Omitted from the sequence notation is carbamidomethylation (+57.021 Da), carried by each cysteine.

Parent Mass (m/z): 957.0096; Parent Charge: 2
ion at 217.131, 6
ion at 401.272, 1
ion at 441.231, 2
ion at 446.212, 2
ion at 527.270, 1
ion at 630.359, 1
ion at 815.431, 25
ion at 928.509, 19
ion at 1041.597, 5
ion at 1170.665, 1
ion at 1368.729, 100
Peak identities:
1368.729 y13
815.431 y8
928.509 y9
1041.597 y10
441.231 int PTEI
1170.665 y11
401.272 y3
527.270 b6-H2O
630.359 y6
Top hit: VGSGPFPTEILGQGGDILR
Confidence: 90%
Alternatives: none close
Formula: C85H137N23O27
Calculated mass: 1912.0054 Da
Precursor mass error: -0.4 ppm
Intensity explained: 95%
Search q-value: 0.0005
Protein's organism: Corchorus olitorius
Precursor neutral mass: 1912.005 Da
Residues the ladder does not order: V1-F6, P7-T8, G12-Q13, G14-D16, I17-R19

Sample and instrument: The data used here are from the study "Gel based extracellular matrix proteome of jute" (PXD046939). Source organism: Corchorus olitorius. The study builds a reference extracellular matrix (cell wall) proteome of jute seedlings, the stem-rot-susceptible cultivar O-4. The ECM fraction was purified by mechanical disruption and CaCl2 extraction, checked for purity against crude extract and supernatants on 1-D gels, and gel bands of the enriched fraction were identified by LC-MS/MS in three biological replicates. Proteins were proteolysed with trypsin. Instrument of acquisition: TripleTOF 6600.